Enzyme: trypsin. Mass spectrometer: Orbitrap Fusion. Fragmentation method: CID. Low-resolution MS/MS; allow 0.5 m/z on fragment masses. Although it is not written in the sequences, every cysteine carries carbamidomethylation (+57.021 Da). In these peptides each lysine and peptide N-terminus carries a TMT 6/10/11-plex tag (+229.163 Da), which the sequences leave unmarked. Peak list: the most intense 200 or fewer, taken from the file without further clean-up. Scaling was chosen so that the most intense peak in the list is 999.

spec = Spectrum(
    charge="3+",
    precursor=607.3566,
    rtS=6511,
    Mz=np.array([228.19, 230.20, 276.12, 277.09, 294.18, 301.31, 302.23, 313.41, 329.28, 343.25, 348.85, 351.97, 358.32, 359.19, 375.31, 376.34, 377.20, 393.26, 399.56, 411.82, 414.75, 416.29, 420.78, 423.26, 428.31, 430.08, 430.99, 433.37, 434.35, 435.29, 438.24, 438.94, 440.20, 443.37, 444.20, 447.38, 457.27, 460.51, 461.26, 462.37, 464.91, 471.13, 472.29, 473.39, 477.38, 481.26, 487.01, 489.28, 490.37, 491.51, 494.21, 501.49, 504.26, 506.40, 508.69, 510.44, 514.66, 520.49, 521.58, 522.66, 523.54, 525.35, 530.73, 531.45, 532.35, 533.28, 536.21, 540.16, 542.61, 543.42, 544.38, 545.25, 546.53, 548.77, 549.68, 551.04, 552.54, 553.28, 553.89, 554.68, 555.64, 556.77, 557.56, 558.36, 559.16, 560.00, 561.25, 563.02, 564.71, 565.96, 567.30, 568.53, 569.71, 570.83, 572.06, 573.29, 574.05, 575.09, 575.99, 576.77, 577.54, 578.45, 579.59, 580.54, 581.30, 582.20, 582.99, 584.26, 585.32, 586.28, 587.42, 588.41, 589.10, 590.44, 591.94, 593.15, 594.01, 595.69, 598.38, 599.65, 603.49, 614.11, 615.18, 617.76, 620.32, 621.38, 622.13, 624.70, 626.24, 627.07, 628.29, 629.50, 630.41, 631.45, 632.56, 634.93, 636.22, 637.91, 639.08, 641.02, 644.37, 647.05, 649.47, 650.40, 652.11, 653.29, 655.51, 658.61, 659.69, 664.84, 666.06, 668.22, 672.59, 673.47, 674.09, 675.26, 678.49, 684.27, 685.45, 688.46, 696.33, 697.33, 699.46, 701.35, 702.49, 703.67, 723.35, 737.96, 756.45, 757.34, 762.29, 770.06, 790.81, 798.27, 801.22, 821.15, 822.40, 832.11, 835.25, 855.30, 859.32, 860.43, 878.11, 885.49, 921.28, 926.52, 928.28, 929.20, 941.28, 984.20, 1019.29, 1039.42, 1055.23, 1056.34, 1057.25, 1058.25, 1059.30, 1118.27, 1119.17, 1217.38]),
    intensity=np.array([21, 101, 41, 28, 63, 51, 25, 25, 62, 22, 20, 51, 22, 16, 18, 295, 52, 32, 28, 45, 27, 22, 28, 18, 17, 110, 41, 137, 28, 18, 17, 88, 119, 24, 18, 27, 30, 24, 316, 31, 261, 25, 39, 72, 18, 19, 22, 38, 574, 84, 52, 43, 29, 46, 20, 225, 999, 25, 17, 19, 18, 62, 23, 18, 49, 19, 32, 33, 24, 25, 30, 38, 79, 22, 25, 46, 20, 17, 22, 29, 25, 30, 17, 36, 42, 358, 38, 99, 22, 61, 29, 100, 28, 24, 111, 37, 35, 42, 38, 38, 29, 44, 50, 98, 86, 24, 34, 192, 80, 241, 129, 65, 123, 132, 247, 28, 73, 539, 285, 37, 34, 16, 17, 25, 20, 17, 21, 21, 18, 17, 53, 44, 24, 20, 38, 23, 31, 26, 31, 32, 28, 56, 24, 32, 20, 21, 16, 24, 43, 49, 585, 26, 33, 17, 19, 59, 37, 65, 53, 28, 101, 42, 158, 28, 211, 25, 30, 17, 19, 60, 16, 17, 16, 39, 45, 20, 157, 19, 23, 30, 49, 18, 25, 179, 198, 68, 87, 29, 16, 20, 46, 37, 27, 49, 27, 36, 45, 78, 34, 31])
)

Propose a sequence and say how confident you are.
QPIQYCVVINK
How sure: 99%

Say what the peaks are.
y1 376.34
y2 490.37
y3 603.49
y4 702.49
y7++ 563.02
b3 568.53
b4 696.33
b6++ 510.44
b7++ 560.00
b9++ 666.06
y1 13C 377.20
y2 13C 491.51
b3 13C 569.71
b4 13C 697.33
y4 13C 703.67

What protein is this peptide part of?
Protein NDNF (NDNF, Q8TB73), residues 207 to 217.

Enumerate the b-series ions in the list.
b3, b4, b6, b7 and b9.

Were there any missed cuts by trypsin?
No site was missed.

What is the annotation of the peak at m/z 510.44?
m/z 510.44 is b6++: the first 6 residues (QPIQYC), charge 2+.